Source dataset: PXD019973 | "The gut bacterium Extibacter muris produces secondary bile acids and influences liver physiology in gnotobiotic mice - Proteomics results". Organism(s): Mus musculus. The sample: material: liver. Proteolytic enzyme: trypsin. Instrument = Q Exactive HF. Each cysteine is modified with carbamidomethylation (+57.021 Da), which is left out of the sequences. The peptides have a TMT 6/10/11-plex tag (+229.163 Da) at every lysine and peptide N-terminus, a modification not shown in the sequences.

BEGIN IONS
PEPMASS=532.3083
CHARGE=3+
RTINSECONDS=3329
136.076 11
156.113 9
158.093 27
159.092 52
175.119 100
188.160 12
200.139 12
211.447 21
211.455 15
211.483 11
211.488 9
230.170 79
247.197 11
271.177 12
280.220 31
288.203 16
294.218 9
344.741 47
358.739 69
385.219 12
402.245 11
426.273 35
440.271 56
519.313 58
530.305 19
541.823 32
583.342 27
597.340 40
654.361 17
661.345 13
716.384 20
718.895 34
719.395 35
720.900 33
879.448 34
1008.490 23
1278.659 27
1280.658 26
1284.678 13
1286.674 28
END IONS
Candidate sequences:
1) KEYWQNLR	99%
Modifications: only the fixed ones
Error: -0.1 ppm
Intensity explained: 53%
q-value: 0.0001
Protein match: Betaine--homocysteine S-methyltransferase 1 (Bhmt, O35490)
Residues: 349-356
Taxon: Mus musculus
Order not fixed by the main ion series: none
Marked peaks: 175.119 [y1], 230.170 [cleaved tag], 358.739 [b2++], 440.271 [b3++], 159.092 [imm(W)], 597.340 [b5++], 879.448 [y6], 158.093 [y1-NH3], 1008.490 [y7], 716.384 [y5], 530.305 [y4], 654.361 [b6++], 288.203 [y2], 385.219 [y3-NH3], 271.177 [y2-NH3], 136.076 [imm(Y)], 402.245 [y3], 294.218 [b1++]